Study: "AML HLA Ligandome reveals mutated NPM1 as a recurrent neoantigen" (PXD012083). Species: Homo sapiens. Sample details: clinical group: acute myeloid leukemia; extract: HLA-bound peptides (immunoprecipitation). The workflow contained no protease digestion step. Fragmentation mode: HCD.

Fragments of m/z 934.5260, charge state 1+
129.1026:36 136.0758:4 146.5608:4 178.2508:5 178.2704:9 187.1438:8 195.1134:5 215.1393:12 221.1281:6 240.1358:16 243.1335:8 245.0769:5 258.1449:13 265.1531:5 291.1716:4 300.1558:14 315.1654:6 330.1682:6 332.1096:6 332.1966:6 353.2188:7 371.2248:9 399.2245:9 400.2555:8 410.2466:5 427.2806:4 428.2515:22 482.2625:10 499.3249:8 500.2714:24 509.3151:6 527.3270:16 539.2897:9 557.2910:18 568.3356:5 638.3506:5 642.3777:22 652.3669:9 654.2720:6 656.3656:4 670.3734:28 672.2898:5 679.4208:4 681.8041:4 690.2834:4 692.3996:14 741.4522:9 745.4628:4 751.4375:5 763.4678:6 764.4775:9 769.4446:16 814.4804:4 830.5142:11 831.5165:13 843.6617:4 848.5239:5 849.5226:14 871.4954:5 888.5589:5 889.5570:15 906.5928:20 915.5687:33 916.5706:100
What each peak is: 265.1531 -> y2, 692.3996 -> y6, 243.1335 -> b2, 371.2248 -> b3, 500.2714 -> b4, 557.2910 -> b5, 670.3734 -> b6, 769.4446 -> b7, 482.2625 -> b4-H2O, 539.2897 -> b5-H2O, 652.3669 -> b6-H2O, 751.4375 -> b7-H2O, 215.1393 -> a2, 642.3777 -> a6, 741.4522 -> a7, 300.1558 -> int. EGI, 315.1654 -> int. KEG, 399.2245 -> int. EGIV, 428.2515 -> int. KEGI
Best match: LEKEGIVF, 98%
Formula: C44H71N9O13; Calculated mass: 933.5171 Da; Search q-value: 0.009; Organism: Homo sapiens; Precursor neutral mass: 933.519 Da; Order taken from the database: L1-E2